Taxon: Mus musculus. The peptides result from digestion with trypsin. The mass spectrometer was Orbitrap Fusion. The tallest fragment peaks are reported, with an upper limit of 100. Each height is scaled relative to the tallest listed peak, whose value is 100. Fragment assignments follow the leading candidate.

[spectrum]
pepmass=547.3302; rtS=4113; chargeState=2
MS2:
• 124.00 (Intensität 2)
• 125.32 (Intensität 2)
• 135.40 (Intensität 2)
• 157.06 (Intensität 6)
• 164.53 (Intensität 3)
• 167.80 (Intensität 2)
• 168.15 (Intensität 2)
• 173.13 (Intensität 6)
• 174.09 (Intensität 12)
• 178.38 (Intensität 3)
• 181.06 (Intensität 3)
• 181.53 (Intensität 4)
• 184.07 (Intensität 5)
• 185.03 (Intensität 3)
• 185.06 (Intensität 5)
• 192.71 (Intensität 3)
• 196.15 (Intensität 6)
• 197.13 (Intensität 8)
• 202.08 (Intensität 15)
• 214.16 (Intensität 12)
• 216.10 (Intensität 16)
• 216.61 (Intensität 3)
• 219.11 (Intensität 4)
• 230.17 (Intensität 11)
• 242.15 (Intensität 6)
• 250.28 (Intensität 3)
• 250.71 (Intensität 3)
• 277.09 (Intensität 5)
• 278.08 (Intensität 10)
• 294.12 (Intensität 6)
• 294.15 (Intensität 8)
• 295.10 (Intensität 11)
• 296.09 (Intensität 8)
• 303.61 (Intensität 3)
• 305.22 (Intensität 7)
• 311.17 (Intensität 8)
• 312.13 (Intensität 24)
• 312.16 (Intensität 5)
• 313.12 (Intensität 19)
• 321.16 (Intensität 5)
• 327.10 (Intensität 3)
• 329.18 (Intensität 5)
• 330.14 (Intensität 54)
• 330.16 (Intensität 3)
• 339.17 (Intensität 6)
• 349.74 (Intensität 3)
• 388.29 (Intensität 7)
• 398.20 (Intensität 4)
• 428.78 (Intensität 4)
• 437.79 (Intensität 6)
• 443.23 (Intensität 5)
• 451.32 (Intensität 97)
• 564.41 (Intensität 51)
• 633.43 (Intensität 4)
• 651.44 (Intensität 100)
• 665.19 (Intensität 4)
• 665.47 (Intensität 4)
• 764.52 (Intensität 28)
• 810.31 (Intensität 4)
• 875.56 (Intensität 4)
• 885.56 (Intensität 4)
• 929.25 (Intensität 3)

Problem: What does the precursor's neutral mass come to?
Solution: The value is 1092.646 Da, the product of (m/z − 1.00728) and 2.

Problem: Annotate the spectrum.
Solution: 174.09 (a2), 184.07 (b2-18), 185.06 (b2-17), 202.08 (b2), 214.16 (internal-QL-28), 216.10 (internal-SQ), 242.15 (internal-QL), 305.22 (tag ion), 311.17 (internal-SQL-18), 312.13 (b3-18), 313.12 (b3-17), 329.18 (internal-SQL), 330.14 (b3), 437.79 (y5-18^2+), 443.23 (b4), 451.32 (y1), 564.41 (y2), 633.43 (y3-18), 651.44 (y3), 764.52 (y4), 875.56 (y5-17)

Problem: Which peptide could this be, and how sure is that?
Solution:
1) NSQLSLK(tmtpro) (98%)

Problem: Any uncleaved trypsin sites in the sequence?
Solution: No, none.